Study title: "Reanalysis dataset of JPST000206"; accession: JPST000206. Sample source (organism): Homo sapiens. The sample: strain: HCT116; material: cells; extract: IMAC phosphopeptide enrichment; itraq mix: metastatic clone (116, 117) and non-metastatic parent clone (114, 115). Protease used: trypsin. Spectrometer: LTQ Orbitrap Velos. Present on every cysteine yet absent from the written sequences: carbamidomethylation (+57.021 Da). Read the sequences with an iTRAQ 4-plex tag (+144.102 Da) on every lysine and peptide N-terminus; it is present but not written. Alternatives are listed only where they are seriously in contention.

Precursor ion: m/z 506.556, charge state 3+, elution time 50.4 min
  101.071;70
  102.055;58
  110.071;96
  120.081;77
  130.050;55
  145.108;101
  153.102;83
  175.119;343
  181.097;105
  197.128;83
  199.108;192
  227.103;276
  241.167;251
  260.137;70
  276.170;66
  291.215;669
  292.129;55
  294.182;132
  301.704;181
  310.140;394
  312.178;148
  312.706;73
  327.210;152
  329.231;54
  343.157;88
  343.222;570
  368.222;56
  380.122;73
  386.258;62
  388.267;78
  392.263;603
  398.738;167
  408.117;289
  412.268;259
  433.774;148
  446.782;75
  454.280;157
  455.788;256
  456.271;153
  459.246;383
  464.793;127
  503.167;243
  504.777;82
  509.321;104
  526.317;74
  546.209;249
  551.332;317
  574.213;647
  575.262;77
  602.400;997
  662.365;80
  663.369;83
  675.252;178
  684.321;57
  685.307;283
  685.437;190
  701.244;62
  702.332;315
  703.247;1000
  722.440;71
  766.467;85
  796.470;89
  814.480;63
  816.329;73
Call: DY[+79.9663]AEIQDFHR
Posterior probability: 99%
Mods: phosphorylation on Y2
Formula: C61[13C]3H93N17[15N]O23P
Share of listed intensity explained: 30%
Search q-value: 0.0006
Protein: Partitioning defective 3 homolog (PARD3, Q8TEW0)
Observed mass: 1516.646 Da
Stretches of unproven order: A3-E4, Q6-D7
Fragment ions:
m/z 101.071: immonium Q
m/z 102.055: immonium E
m/z 110.071: immonium H
m/z 120.081: immonium F
m/z 145.108: cleaved tag
m/z 175.119: y1
m/z 260.137: b1
m/z 312.178: y2
m/z 343.157: y5-NH3 2+
m/z 459.246: y3
m/z 503.167: b2
m/z 546.209: a3
m/z 675.252: a4
m/z 684.321: y5-H2O
m/z 685.307: y5-NH3
m/z 702.332: y5
m/z 703.247: b4
m/z 816.329: b5